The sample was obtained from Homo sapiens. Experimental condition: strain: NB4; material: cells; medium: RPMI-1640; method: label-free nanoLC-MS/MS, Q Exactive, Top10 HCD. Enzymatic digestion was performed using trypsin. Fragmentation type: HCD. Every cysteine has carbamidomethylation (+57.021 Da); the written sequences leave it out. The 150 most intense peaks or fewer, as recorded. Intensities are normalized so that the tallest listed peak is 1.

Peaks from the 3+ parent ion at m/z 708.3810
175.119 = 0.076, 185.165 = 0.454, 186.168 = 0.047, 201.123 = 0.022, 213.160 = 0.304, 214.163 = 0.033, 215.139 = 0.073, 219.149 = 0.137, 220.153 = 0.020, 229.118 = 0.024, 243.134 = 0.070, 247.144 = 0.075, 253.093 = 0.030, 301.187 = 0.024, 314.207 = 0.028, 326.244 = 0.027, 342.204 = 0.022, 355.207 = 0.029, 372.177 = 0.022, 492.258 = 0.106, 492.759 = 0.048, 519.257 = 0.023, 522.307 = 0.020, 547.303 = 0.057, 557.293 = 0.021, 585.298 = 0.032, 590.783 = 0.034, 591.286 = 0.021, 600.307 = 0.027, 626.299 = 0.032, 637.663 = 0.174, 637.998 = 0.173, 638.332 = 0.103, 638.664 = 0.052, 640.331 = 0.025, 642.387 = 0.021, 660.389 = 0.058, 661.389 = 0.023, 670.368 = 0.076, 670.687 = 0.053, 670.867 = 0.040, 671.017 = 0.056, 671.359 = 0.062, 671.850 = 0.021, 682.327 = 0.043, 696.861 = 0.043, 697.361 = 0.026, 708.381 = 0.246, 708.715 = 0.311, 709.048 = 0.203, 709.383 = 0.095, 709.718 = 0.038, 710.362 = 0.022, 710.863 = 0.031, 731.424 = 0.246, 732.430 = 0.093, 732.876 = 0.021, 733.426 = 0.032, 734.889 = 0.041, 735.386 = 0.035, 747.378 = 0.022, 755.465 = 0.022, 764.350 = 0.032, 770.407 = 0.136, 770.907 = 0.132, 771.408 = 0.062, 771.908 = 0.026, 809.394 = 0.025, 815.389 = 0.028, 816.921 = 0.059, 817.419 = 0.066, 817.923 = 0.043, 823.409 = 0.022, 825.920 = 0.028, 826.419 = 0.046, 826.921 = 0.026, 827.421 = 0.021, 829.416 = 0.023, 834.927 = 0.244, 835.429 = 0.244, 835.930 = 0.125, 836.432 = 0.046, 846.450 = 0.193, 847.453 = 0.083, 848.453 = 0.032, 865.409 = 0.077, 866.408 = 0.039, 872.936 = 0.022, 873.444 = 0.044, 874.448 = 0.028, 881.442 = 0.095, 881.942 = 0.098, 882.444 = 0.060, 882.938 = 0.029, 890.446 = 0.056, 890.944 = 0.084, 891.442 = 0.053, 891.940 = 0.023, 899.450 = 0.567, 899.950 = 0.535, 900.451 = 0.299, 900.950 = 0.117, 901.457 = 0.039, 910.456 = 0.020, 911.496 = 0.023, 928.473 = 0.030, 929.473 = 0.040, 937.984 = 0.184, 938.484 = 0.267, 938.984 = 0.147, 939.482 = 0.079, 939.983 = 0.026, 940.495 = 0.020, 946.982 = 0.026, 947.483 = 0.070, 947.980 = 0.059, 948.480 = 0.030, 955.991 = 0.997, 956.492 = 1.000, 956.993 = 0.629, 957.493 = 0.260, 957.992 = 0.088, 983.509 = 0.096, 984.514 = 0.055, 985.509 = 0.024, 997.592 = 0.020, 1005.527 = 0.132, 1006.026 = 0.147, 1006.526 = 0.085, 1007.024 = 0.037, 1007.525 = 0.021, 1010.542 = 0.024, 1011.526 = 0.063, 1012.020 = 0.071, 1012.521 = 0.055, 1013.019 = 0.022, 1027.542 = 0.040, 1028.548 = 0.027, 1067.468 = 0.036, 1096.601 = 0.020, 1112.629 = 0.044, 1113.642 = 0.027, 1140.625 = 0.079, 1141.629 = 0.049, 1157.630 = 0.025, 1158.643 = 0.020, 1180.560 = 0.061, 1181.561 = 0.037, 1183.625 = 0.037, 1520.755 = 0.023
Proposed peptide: LVIEEAERSIHDALCVIR (very strong, 99%)
Mods: only the fixed ones
Molecular formula: C91H155N27O29S
Monoisotopic mass: 2122.1205 Da
Matched intensity: 78%
Cleavages seen: 15 of 17
Protein's organism: Homo sapiens
Observed mass: 2122.121 Da
Peak labels: 175.119 = y1; 185.165 = a2; 186.168 = a2 isotope; 201.123 = int(SI); 213.160 = b2; 214.163 = b2 isotope; 215.139 = int(IE-CO); 243.134 = int(IE); 253.093 = int(HD); 326.244 = b3; 342.204 = int(VIE); 372.177 = int(IEE); 492.258 = y8++; 492.759 = y8++ isotope; 547.303 = y4; 637.663 = y16+++; 637.998 = y16+++ isotope; 638.332 = y16+++ 2nd isotope; 638.664 = y16+++ 3rd isotope; 660.389 = y5; 661.389 = y5 isotope; 670.368 = y11++; 670.687 = y17+++; 670.867 = y11++ isotope; 671.017 = y17+++ isotope; 696.861 = b12++; 697.361 = b12++ isotope; 708.381 = p+++; 708.715 = p+++ isotope; 709.048 = p+++ 2nd isotope; 709.383 = p+++ 3rd isotope; 731.424 = y6; 732.430 = y6 isotope; 733.426 = y6 2nd isotope; 734.889 = y12++; 735.386 = y12++ isotope; 770.407 = y13++; 770.907 = y13++ isotope; 771.408 = y13++ 2nd isotope; 771.908 = y13++ 3rd isotope; 825.920 = y14-H2O++; 826.419 = y14-NH3++; 826.921 = y14-NH3++ isotope; 827.421 = y14-NH3++ 2nd isotope; 829.416 = y7-NH3; 834.927 = y14++; 835.429 = y14++ isotope; 835.930 = y14++ 2nd isotope; 836.432 = y14++ 3rd isotope; 846.450 = y7; 847.453 = y7 isotope; 848.453 = y7 2nd isotope; 890.446 = y15-H2O++; 890.944 = y15-NH3++; 891.442 = y15-NH3++ isotope; 891.940 = y15-NH3++ 2nd isotope; 899.450 = y15++; 899.950 = y15++ isotope; 900.451 = y15++ 2nd isotope; 900.950 = y15++ 3rd isotope; 946.982 = y16-H2O++; 947.483 = y16-NH3++; 947.980 = y16-NH3++ isotope; 948.480 = y16-NH3++ 2nd isotope; 955.991 = y16++; 956.492 = y16++ isotope; 956.993 = y16++ 2nd isotope; 957.493 = y16++ 3rd isotope; 983.509 = y8; 984.514 = y8 isotope; 985.509 = y8 2nd isotope; 1005.527 = y17++; 1006.026 = y17++ isotope; 1006.526 = y17++ 2nd isotope; 1007.024 = y17++ 3rd isotope; 1027.542 = b9; 1028.548 = b9 isotope; 1096.601 = y9; 1112.629 = a10; 1113.642 = a10 isotope; 1140.625 = b10; 1141.629 = b10 isotope; 1183.625 = y10